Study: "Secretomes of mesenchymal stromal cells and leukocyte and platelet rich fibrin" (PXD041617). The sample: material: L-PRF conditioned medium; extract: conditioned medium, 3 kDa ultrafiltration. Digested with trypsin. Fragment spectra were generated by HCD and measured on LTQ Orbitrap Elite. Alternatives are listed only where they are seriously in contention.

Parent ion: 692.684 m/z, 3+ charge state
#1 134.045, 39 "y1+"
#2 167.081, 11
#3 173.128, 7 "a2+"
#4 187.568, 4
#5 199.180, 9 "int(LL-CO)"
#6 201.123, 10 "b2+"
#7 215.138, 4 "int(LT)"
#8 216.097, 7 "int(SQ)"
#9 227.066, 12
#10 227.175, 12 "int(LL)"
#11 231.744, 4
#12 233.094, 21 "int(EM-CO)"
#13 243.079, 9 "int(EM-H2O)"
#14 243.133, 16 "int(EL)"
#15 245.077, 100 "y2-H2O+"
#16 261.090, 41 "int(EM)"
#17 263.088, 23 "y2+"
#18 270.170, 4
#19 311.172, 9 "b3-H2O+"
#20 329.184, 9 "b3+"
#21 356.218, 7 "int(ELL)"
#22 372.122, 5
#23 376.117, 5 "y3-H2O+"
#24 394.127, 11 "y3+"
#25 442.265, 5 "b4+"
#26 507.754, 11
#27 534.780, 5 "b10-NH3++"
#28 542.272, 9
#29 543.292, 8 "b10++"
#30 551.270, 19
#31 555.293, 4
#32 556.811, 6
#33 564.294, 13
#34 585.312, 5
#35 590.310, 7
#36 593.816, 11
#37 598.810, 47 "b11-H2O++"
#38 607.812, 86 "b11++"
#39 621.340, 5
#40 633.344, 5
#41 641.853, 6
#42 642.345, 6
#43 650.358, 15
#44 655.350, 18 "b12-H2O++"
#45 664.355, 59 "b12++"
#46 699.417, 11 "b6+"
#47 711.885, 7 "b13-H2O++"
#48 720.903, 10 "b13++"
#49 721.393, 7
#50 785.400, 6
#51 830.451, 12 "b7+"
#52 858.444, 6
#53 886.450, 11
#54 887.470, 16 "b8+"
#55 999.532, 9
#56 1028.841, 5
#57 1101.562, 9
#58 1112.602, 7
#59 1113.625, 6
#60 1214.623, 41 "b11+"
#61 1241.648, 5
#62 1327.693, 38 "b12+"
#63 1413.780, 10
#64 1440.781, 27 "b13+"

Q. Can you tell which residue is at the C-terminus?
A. That is aspartate (D).

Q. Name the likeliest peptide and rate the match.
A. {"ISQLTRMGPTELLIEMED": "99%"}

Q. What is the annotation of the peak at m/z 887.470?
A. m/z 887.470 corresponds to b8+, i.e. the first 8 residues (ISQLTRMG), charge 1+.